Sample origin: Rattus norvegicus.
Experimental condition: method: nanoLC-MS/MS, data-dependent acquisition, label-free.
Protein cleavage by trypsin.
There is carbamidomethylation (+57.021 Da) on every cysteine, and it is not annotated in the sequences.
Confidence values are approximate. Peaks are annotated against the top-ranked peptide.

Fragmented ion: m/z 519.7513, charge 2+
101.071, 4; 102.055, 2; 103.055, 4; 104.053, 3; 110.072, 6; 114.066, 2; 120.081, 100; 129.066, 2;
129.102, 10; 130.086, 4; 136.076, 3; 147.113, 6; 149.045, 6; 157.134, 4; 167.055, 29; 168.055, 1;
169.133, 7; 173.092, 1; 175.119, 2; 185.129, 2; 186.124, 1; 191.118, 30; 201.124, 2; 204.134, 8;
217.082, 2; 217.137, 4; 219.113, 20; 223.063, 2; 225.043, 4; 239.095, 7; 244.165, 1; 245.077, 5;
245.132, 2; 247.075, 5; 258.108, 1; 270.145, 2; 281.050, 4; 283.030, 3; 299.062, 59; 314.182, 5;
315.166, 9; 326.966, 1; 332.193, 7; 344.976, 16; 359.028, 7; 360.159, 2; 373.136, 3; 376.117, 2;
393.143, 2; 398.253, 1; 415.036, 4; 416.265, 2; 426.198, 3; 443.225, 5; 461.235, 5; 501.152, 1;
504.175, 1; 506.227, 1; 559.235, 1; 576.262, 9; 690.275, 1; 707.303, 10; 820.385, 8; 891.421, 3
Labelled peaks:
  147.113 y1
  204.134 y2
  461.235 y4
  576.262 y5
  820.385 y7
  891.421 y8
  219.113 b2
  332.193 b3
  707.303 b6
  129.102 y1-H2O
  130.086 y1-NH3
  186.124 y2-H2O
  315.166 y3-NH3
  443.225 y4-H2O
  559.235 y5-NH3
  690.275 y6-NH3
  314.182 b3-H2O
  191.118 a2
  157.134 internal AL-CO
  185.129 internal AL
  217.082 internal DE-CO
  217.137 internal LM-CO
  245.077 internal DE
  245.132 internal LM
  247.075 internal MD
  258.108 internal EQ
  360.159 internal LMD
  373.136 internal DEQ
  376.117 internal MDE
  504.175 internal MDEQ
  101.071 Q immonium
  102.055 E immonium
  104.053 M immonium
  120.081 F immonium
Top hit: FALMDEQGK (0.99)
Theoretical neutral mass: 1037.4852 Da
Precursor mass error: +2.8 ppm
Cleavages seen: 8 of 8
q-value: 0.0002
Stretches of unproven order: none